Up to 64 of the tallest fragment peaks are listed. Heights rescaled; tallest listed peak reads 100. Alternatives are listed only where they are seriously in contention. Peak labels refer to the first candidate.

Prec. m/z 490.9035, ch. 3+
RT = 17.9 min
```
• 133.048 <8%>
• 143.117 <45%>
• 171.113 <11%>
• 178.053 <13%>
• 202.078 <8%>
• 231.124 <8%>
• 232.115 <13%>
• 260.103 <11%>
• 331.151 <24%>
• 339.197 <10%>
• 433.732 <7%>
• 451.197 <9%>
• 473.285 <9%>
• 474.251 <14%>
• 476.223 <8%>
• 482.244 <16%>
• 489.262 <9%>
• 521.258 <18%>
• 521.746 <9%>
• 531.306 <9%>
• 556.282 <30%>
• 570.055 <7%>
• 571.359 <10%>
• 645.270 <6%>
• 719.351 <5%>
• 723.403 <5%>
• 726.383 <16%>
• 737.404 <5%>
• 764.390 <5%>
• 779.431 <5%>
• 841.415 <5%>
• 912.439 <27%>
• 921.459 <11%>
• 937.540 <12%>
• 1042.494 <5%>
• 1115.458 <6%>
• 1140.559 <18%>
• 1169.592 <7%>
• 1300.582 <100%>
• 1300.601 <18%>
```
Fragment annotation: 556.282 -> y5, 726.383 -> y7 +AV, 841.415 -> y8 +D, 912.439 -> y9 +A, 521.258 -> y10^2 +E, 1140.559 -> y11 +V, 1300.601 -> y12 +C(+57.02), 171.113 -> b2 +GL, 331.151 -> b3 +C(+57.02), 143.117 -> a2
Ranked matches: {"GLC(+57.02)VEADAVSNAHK": "secure, 99%"}
Mods: carbamidomethylation on C3
Chemical formula: C60H99N19O22S
Theoretical neutral mass: 1469.6933 Da
Precursor error: -3.1 ppm
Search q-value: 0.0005
Order taken from the database: G1-L2, A8-V9, S10-K14

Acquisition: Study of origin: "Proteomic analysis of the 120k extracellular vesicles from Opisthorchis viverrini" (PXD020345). Species sampled: Opisthorchis viverrini. Conditions of this sample: material: 120k extracellular vesicles from adult worm excretory/secretory products; medium: RPMI 1640 with 1% glucose; extract: intravesicular cargo proteins (sonication release); fraction: gel slice 3. The digestion used trypsin. Spectrometer: TripleTOF 6600.